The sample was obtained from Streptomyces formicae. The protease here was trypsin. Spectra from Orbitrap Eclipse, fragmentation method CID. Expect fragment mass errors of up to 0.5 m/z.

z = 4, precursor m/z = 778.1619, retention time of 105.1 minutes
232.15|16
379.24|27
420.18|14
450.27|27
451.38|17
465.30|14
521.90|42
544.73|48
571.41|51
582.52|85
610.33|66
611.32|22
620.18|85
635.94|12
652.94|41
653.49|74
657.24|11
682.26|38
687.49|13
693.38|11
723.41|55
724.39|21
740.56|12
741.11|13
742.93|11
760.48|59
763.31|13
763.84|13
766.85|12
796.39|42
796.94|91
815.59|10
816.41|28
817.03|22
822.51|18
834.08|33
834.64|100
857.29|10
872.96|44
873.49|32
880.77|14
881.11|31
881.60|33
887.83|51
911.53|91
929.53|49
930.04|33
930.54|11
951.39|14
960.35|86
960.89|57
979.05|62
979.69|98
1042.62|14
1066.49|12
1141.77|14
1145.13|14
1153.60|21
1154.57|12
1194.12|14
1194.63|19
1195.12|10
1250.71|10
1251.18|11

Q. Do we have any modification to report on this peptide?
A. Yes, it has a TMTpro tag on the N-terminus, carbamidomethylation on C3, a TMTpro tag on K5 and carbamidomethylation on C17.

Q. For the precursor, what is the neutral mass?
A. The expression (m/z − 1.00728) × 4 evaluates to 3108.618 Da.

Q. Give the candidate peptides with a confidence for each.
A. (+304.21)-EIC(+57.02)DK(+304.21)YDVLLVSDEVIC(+57.02)AFGR, probability 99%

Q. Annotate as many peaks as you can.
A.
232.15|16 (y2)
379.24|27 (y3)
420.18|14 (?)
450.27|27 (y4)
451.38|17 (?)
465.30|14 (?)
521.90|42 (?)
544.73|48 (?)
571.41|51 (?)
582.52|85 (?)
610.33|66 (y5)
611.32|22 (y5 M+1)
620.18|85 (?)
635.94|12 (?)
652.94|41 (?)
653.49|74 (?)
657.24|11 (?)
682.26|38 (?)
687.49|13 (?)
693.38|11 (?)
723.41|55 (y6)
724.39|21 (y6 M+1)
740.56|12 (?)
741.11|13 (?)
742.93|11 (?)
760.48|59 (?)
763.31|13 (?)
763.84|13 (?)
766.85|12 (b7^2+)
796.39|42 (?)
796.94|91 (?)
815.59|10 (?)
816.41|28 (b8^2+)
817.03|22 (?)
822.51|18 (y7 or b4)
834.08|33 (?)
834.64|100 (?)
857.29|10 (?)
872.96|44 (b9^2+)
873.49|32 (?)
880.77|14 (?)
881.11|31 (?)
881.60|33 (?)
887.83|51 (?)
911.53|91 (?)
929.53|49 (b10^2+)
930.04|33 (?)
930.54|11 (?)
951.39|14 (y8)
960.35|86 (?)
960.89|57 (?)
979.05|62 (b11^2+)
979.69|98 (?)
1042.62|14 (?)
1066.49|12 (y9)
1141.77|14 (?)
1145.13|14 (?)
1153.60|21 (y10)
1154.57|12 (y10 M+1)
1194.12|14 (?)
1194.63|19 (b15^2+)
1195.12|10 (?)
1250.71|10 (b16^2+)
1251.18|11 (?)

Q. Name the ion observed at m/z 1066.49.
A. The ion at m/z 1066.49 is y9, corresponding to the last 9 residues (DEVICAFGR), charge 1+.

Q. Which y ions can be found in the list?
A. y2, y3, y4, y5, y6, y8, y9 and y10.